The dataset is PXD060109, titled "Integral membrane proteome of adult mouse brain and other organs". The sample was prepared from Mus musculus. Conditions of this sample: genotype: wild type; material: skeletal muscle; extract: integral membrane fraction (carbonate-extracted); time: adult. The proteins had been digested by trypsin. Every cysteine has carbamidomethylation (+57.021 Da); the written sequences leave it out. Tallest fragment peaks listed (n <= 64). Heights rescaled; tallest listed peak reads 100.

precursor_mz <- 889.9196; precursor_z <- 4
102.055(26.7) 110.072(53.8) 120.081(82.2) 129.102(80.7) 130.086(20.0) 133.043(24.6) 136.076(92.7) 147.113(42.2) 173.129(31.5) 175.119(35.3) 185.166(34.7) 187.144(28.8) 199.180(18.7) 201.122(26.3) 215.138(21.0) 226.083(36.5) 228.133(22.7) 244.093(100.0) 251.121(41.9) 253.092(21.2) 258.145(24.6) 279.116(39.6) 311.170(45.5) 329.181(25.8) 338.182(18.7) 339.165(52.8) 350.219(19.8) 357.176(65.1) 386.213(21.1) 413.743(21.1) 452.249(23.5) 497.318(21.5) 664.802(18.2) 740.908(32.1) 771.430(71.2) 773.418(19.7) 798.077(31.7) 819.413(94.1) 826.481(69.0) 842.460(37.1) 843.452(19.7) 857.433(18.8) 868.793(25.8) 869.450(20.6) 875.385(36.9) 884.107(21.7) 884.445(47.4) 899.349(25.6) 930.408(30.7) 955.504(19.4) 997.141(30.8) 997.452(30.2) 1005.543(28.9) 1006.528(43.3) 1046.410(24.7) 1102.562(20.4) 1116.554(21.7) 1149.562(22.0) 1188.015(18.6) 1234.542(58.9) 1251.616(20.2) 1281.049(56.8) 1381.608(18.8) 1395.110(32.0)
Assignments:
| m/z | ion |
|---|---|
| 175.119 | y1+ |
| 338.182 | y2+ |
| 875.385 | y7+ |
| 1234.542 | y10+ |
| 1381.608 | y11+ |
| 1188.015 | y19++ |
| 1281.049 | y21++ |
| 244.093 | b2+ |
| 357.176 | b3+ |
| 819.413 | b16++ |
| 226.083 | b2-H2O+ |
| 339.165 | b3-H2O+ |
| 452.249 | b4-H2O+ |
| 102.055 | a1+ |
| 329.181 | a3+ |
| 173.129 | int. SL-CO |
| 201.122 | int. SL |
| 228.133 | int. NI |
| 258.145 | int. SLG |
| 110.072 | imm(H) |
| 120.081 | imm(F) |
| 136.076 | imm(Y) |
Best candidate: ENILVSLGAVGEGFHNYHHTFPFDYSASEYR
How sure: probable, 90%
Other contenders: none
Mods: none
Elemental formula: C163H226N42O49
Calculated monoisotopic mass: 3555.6484 Da
Intensity explained: 44%
Backbone bonds with an ion: 10 of 30
Species: Mus musculus
Precursor neutral mass: 3555.649 Da
Residues whose order the peaks leave open: E1-N2, L4-V10, G11-E12, G13-N16, Y17-T20, P22-D24, Y25-E29